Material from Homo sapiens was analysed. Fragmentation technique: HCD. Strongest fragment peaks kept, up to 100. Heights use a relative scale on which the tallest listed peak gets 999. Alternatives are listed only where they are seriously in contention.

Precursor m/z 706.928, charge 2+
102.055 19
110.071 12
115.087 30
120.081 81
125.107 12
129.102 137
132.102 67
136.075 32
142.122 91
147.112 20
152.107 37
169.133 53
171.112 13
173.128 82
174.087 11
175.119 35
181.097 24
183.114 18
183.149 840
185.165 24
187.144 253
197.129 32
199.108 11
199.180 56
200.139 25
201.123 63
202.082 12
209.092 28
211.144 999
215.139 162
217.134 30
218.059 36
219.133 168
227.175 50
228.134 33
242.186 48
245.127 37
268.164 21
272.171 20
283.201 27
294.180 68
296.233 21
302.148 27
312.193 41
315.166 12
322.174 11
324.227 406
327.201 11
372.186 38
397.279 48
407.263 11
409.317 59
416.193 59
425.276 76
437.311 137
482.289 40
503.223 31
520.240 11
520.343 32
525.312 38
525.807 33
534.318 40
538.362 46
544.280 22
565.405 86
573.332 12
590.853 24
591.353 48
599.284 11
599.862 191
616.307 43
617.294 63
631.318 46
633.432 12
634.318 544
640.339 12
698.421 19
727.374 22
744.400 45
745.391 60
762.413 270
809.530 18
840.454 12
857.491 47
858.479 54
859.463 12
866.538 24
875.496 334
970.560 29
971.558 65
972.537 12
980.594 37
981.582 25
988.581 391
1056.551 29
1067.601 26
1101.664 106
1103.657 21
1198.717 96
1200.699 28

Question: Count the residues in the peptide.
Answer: Number of residues: 13.

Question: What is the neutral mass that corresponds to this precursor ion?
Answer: 1411.841 Da, which is the difference m/z − 1.00728 multiplied by 2.

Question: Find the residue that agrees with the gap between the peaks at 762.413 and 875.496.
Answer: Gap 113.083: leucine or isoleucine (L/I), residue mass 113.084.

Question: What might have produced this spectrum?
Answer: LTPLILKPFGNSI
Estimated confidence: 99%

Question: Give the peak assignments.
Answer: 132.102 (y1), 219.133 (y2), 634.318 (y6), 762.413 (y7), 875.496 (y8), 988.581 (y9), 1101.664 (y10), 1198.717 (y11), 599.862 (y11^2+), 215.139 (b2), 312.193 (b3), 425.276 (b4), 538.362 (b5), 201.123 (y2-H2O), 315.166 (y3-H2O), 372.186 (y4-H2O), 520.240 (y5-NH3), 616.307 (y6-H2O), 617.294 (y6-NH3), 744.400 (y7-H2O), 745.391 (y7-NH3), 857.491 (y8-H2O), 971.558 (y9-NH3), 590.853 (y11-H2O^2+), 591.353 (y11-NH3^2+), 197.129 (b2-H2O), 294.180 (b3-H2O), 407.263 (b4-H2O), 520.343 (b5-H2O), 633.432 (b6-H2O), 187.144 (a2), 397.279 (a4), 698.421 (precursor-NH3^2+), 171.112 (internal-TP-CO), 174.087 (internal-NS-CO), 181.097 (internal-TP-H2O), 183.149 (internal-PL-CO), 199.108 (internal-TP), 199.180 (internal-LI-CO), 202.082 (internal-NS), 211.144 (internal-PL), 217.134 (internal-PF-CO), 227.175 (internal-LI), 242.186 (internal-LK), 245.127 (internal-PF), 302.148 (internal-PFG), 324.227 (internal-PLI), 416.193 (internal-PFGN), 437.311 (internal-PLIL), 503.223 (internal-PFGNS), 565.405 (internal-PLILK), 120.081 (imm F)

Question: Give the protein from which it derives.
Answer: Delta(14)-sterol reductase LBR (LBR, Q14739), residues 117 to 129.